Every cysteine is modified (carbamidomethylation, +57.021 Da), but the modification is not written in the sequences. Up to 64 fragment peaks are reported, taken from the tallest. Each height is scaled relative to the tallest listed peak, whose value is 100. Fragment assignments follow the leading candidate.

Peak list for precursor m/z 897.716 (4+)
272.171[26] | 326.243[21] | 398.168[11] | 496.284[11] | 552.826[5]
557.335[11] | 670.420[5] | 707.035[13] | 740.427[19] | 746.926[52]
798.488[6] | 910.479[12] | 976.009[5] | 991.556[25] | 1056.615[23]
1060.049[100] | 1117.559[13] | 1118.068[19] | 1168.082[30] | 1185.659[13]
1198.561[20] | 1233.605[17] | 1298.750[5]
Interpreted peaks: y9 1056.615 | y10 +E 1185.659 | y11 +I 1298.750 | y16(2+) 910.479 | y17(2+) +M 976.009 | y19(2+) +PA 1060.049 | y19(3+) 707.035 | y20(2+) +D 1117.559 | y21(2+) +T 1168.082 | y22(2+) +M 1233.605 | b3 +VIL 326.243 | b7 740.427 | b10-H2O 991.556 | y20(2+)+i 1118.068
Peptide: VILVNSNPATIMTDPAMADATYIEPIKWQSVAK (highly likely, 90%)
Chemical formula: C161H259N39O49S2
Share of listed intensity explained: 68%
Protein match: Carbamoyl phosphate synthase large chain (carB, Q88DU6)
Residues: 44-76
Species: Pseudomonas putida

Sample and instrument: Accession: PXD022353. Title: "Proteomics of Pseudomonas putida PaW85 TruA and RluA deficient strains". Sample organism: Pseudomonas putida KT2440. The sample: strain: PaW85 (KT2440 isogenic); material: whole cells; genotype: truA deletion; medium: M9 glucose + casamino acids; time: mid-log phase. The proteins were cleaved with trypsin. The data come from LTQ Orbitrap XL.